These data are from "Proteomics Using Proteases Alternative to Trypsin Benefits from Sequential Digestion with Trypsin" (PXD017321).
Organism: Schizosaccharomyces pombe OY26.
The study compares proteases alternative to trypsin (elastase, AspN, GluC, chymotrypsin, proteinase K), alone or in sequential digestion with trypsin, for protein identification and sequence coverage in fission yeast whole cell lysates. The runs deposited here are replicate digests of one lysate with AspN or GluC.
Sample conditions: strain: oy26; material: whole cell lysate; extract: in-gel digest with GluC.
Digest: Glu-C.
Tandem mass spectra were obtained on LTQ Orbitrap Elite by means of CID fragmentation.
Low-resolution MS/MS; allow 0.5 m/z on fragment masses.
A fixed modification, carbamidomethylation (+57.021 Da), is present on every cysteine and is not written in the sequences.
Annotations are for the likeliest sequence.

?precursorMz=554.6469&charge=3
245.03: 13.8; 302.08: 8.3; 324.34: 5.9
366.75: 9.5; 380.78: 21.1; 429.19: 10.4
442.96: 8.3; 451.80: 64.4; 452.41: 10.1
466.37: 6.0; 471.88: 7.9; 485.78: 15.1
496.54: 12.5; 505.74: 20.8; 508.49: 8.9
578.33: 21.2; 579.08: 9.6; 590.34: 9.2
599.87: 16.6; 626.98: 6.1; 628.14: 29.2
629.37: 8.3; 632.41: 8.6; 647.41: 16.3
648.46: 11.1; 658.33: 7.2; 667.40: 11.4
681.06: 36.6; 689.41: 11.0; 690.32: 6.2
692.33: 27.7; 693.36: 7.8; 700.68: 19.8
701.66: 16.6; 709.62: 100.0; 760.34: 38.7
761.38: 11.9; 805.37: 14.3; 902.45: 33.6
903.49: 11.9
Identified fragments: y2 = 245.03; y3 = 302.08; y6 = 692.33; y7 = 805.37; y8 = 902.45; y8++ = 451.80; y9++ = 508.49; b6 = 647.41; b7 = 760.34; b7++ = 380.78; b8++ = 429.19; b9++ = 485.78; b12++ = 681.06; b13++ = 709.62; b11-H2O++ = 590.34; y6 M+1 = 693.36; b7 M+1 = 761.38; y8 M+1 = 903.49
Top candidate: AGKKFDLPLKVYGPE
Confidence: fairly confident
Next best: n/a
PTMs: none
Calculated monoisotopic mass: 1660.9188 Da
Intensity explained: 63%
Bond coverage: 6 of 14
From protein: Probable ATP-citrate synthase subunit 2 (SPAC22A12.16, O13907)
Protein positions: 455-469